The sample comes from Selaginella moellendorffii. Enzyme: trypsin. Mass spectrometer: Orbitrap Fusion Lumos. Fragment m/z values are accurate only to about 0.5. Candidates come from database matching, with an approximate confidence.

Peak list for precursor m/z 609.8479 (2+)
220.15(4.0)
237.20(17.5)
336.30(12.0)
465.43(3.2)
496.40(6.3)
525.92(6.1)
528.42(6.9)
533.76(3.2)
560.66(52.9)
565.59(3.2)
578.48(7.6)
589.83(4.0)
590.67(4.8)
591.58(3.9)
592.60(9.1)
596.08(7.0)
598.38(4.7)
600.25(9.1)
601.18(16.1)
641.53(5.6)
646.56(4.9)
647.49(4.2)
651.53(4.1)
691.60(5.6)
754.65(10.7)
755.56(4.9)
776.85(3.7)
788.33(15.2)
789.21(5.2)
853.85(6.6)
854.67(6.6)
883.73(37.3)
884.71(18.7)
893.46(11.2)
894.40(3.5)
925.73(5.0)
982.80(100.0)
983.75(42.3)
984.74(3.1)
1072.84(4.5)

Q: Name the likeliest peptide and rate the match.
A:
1. VHVEIIYAFK [0.99]

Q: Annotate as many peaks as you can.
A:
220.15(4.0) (?)
237.20(17.5) (b2)
336.30(12.0) (b3)
465.43(3.2) (b4)
496.40(6.3) (?)
525.92(6.1) (?)
528.42(6.9) (y4)
533.76(3.2) (?)
560.66(52.9) (y9++)
565.59(3.2) (?)
578.48(7.6) (b5)
589.83(4.0) (?)
590.67(4.8) (?)
591.58(3.9) (?)
592.60(9.1) (?)
596.08(7.0) (?)
598.38(4.7) (?)
600.25(9.1) (?)
601.18(16.1) (p-H2O++)
641.53(5.6) (y5)
646.56(4.9) (?)
647.49(4.2) (?)
651.53(4.1) (?)
691.60(5.6) (b6)
754.65(10.7) (y6)
755.56(4.9) (y6 M+1)
776.85(3.7) (?)
788.33(15.2) (?)
789.21(5.2) (?)
853.85(6.6) (?)
854.67(6.6) (b7)
883.73(37.3) (y7)
884.71(18.7) (y7 M+1)
893.46(11.2) (?)
894.40(3.5) (?)
925.73(5.0) (b8)
982.80(100.0) (y8)
983.75(42.3) (y8 M+1)
984.74(3.1) (?)
1072.84(4.5) (b9)

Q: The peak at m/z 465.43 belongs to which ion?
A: m/z 465.43 = b4; the first 4 residues (VHVE), charge 1+.

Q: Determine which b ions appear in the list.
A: b2, b3, b4, b5, b6, b7, b8 and b9.